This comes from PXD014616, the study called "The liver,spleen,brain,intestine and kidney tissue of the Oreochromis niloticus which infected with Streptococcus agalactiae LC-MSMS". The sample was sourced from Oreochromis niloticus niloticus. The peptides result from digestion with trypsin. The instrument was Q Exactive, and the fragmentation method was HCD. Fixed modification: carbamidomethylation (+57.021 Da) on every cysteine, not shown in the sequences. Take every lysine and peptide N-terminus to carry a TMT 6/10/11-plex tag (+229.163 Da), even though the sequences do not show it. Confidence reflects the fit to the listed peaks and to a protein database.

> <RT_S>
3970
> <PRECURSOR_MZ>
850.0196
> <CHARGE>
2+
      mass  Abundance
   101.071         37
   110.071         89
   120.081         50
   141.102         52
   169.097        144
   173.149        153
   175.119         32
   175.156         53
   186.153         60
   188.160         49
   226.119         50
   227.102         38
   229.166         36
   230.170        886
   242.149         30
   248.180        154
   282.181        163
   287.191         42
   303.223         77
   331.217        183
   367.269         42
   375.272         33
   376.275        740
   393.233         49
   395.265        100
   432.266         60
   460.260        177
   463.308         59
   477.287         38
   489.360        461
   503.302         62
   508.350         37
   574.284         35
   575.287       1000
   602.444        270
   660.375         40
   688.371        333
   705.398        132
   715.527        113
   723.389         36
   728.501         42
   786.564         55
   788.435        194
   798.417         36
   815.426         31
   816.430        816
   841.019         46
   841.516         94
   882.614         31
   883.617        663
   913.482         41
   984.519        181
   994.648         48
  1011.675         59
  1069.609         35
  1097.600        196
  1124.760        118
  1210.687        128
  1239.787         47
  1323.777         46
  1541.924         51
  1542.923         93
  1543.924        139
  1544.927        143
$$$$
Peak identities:
y1: 376.275
y2: 489.360
y3: 602.444
y4: 715.527
y5: 786.564
y6: 883.617
y7: 1011.675
y8: 1124.760
y9: 1239.787
b1: 331.217
b2: 460.260
b3: 575.287
b4: 688.371
b5: 816.430
b6: 913.482
b7: 984.519
b8: 1097.600
b9: 1210.687
b10: 1323.777
y7-NH3: 994.648
b5-H2O: 798.417
a1: 303.223
a2: 432.266
a4: 660.375
a5: 788.435
a8: 1069.609
precursor-H2O²⁺: 841.019
precursor-NH3²⁺: 841.516
int(PA-CO): 141.102
int(PA): 169.097
int(QP): 226.119
int(LQ): 242.149
int(PAL): 282.181
int(PALI): 395.265
int(PALII): 508.350
immonium Q: 101.071
intact tag: 230.170
ID: TEDLQPALIIK (confidence 99%)
Elemental formula: C72[13C]8H137N15[15N]2O22
Calculated monoisotopic mass: 1698.0333 Da
Precursor mass error: -5.1 ppm
Explained intensity: 81%
Taxon: Oreochromis niloticus
Precursor neutral mass: 1698.025 Da
Residues the ladder does not order: none